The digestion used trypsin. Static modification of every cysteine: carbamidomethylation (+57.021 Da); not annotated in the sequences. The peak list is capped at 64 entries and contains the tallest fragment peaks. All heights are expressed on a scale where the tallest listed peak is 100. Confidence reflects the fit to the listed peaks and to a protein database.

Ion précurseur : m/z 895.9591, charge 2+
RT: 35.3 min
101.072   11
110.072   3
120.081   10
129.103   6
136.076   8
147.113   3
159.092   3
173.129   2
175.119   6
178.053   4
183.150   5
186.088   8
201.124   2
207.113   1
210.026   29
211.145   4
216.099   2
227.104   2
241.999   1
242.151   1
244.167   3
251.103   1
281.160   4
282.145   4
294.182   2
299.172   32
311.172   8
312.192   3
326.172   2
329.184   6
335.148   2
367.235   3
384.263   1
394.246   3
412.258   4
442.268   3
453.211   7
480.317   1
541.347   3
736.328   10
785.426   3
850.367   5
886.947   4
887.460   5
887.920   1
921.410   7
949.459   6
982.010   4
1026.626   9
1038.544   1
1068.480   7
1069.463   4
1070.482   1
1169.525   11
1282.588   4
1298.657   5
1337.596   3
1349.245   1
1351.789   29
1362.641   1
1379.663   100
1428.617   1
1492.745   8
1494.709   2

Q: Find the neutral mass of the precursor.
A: Result 1789.904 Da; calc: (m/z − 1.00728) × 2.

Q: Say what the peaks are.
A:
175.119 → y_1 +R
453.211 → y_3 +YD
736.328 → y_6 +PAD
850.367 → y_7 +N
921.410 → y_8 +A
1068.480 → y_9 +F
1169.525 → y_10 +T
1379.663 → y_12 +PL
1492.745 → y_13 +L
186.088 → b_2 +QG
299.172 → b_3 +I
412.258 → b_4 +L
1362.641 → y_12-17
281.160 → b_3-18
282.145 → b_3-17
394.246 → b_4-18
101.072 → a_1
384.263 → a_4
886.947 → precursor-18^2
183.150 → int(LP-28)
211.145 → int(LP)
294.182 → int(PLT-18)
312.192 → int(PLT)
120.081 → imm F
136.076 → imm Y

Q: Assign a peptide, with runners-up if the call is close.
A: QGILPLTFANPADYDR
Confidence: near certain

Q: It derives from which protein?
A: Aconitate hydratase, mitochondrial (ACA1_053890, L8H690), residues 707 to 722.

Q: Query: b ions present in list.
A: b2, b3 and b4.

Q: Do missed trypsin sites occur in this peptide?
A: It has none.

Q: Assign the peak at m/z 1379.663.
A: m/z 1379.663: y_12, the last 12 residues (PLTFANPADYDR), charge 1+.